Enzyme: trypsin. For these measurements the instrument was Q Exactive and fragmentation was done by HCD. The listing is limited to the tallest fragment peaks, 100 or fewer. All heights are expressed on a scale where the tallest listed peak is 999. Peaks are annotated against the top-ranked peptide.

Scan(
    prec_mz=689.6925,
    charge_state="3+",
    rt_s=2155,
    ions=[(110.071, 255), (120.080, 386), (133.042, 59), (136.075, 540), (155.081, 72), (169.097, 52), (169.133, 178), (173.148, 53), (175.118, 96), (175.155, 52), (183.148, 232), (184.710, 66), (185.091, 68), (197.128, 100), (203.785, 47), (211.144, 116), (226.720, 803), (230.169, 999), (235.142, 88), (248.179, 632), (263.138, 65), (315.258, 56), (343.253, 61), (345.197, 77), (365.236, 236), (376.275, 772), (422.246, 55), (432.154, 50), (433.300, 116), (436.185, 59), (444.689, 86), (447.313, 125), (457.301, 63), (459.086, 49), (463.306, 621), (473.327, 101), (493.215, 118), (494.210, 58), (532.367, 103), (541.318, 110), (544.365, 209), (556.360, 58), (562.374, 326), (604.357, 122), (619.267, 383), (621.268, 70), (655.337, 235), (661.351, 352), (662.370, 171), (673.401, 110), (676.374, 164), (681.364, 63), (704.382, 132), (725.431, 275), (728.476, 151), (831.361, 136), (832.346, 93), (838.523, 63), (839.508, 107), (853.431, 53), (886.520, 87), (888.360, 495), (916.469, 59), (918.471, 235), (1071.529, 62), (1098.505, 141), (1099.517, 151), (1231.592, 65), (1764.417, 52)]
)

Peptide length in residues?
14 residues long.

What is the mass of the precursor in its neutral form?
2066.056 Da = 3 × (m/z − 1.00728).

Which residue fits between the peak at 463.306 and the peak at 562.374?
The gap comes to 99.068. The residue that fits is valine (V), residue mass 99.068.

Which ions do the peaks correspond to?
mz,ion
376.275,y1
463.306,y2
562.374,y3
725.431,y4
838.523,y5
676.374,y10^2
619.267,b3
888.360,b6
1098.505,b8
544.365,y3-H2O
853.431,y13-H2O^2
133.042,immonium C(cam)
136.075,immonium Y
230.169,intact tag
1099.517,b8 13C

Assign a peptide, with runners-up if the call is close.
(tmt)-NC(cam)DPDGPLMLYVSK(tmt), confident

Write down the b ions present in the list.
b3, b6 and b8.

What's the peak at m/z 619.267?
What appears at m/z 619.267 is b3, namely the first 3 residues (NCD), charge 1+.

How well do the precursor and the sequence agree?
From the calculated m/z, 689.6934, an error of -1.2 ppm follows.